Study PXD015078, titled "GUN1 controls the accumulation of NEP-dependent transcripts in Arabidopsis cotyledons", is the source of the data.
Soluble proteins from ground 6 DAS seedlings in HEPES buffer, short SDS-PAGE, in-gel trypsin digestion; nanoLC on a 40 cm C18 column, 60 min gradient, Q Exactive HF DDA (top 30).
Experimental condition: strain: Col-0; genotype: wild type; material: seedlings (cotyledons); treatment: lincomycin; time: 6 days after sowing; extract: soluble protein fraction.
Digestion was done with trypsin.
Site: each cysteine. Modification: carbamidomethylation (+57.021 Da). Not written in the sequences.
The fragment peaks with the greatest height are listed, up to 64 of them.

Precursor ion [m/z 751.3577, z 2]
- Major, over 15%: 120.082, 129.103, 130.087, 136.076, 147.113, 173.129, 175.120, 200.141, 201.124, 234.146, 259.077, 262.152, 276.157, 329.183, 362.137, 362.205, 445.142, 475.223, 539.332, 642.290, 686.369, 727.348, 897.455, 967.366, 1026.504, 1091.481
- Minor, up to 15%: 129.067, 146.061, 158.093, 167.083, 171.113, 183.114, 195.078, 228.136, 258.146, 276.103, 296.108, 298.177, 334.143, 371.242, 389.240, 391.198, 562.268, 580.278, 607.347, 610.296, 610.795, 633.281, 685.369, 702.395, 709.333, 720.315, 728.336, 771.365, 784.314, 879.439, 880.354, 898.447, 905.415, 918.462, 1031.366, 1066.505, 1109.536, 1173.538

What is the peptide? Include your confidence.
SIQM[Oxidation]EGLFW[Dioxidation]GASK
Certainty: 0.90

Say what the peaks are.
y4+ (362.21); a2+ (173.13); Imm-F (120.08); y1-H2O+ (129.10); y8+ (897.46); y1+ (147.11); b2+ (201.12); y2+ (234.15); y1-NH3+ (130.09); y9+ (1026.50); y6+ (727.35); y11-H2O++ (642.29); b3+ (329.18); y5-H2O+ (562.27); y5+ (580.28); b2-H2O+ (183.11); internal QM[Oxidation] (276.10); y10-CH4SO+ (1109.54); internal GL (171.11); y6-H2O+ (709.33); b8-NH3+ (905.42); y10+ (1173.54); y8-H2O+ (879.44); internal GA (129.07)

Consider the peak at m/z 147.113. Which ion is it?
At m/z 147.113: y1+, corresponding to the last residue (K), charge 1+.

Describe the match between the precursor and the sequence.
Theory gives m/z 751.3532; the error is then +6.0 ppm.